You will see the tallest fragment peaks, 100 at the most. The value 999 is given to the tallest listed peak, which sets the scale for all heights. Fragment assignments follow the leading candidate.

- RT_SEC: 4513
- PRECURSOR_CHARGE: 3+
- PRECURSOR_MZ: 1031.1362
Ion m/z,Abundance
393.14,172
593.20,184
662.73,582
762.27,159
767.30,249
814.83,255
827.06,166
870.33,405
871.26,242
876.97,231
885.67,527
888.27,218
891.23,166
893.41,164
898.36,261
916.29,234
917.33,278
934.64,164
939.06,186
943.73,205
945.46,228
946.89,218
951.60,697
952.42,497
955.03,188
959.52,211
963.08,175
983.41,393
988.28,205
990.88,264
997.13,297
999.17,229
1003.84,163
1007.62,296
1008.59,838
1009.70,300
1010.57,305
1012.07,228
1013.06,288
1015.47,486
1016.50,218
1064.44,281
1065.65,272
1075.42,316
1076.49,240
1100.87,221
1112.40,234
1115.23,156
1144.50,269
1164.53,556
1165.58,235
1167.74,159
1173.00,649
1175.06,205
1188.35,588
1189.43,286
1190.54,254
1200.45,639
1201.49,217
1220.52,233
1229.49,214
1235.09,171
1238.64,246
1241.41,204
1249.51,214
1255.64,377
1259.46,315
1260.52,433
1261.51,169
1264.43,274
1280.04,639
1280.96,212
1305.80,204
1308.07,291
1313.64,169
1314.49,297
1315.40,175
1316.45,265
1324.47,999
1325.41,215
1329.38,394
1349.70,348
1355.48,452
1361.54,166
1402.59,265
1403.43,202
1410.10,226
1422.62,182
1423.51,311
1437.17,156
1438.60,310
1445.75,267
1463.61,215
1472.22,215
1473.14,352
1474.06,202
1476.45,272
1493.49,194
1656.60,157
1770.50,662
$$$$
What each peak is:
393.14,y3
593.20,y5
870.33,y7
983.41,y8
1200.45,y10
1402.59,y12
916.29,y16++
951.60,y17++
1008.59,y18++
1100.87,y20++
1472.22,y26++
762.27,b6
891.23,b7
1075.42,b9
1188.35,b10
1259.46,b11
1316.45,b12
1249.51,b22++
1314.49,b23++
1349.70,b24++
1423.51,b25++
1473.14,b26++
888.27,b16++ or y15++
871.26,y7 M+1
1076.49,b9 M+1
1189.43,b10 M+1
1201.49,y10 M+1
1403.43,y12 M+1
Possible identities:
1) M(ox)KEEEVEALLAGQEDSN(deam)GC(cam)INYEAFVK picked at isotope +1	0.65
2) M(ox)KEEEVEALLAGQ(deam)EDSN(deam)GC(cam)INYEAFVK	0.20

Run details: Enzyme: trypsin. Fragmentation type: CID. Fragment tolerance: 0.5 m/z.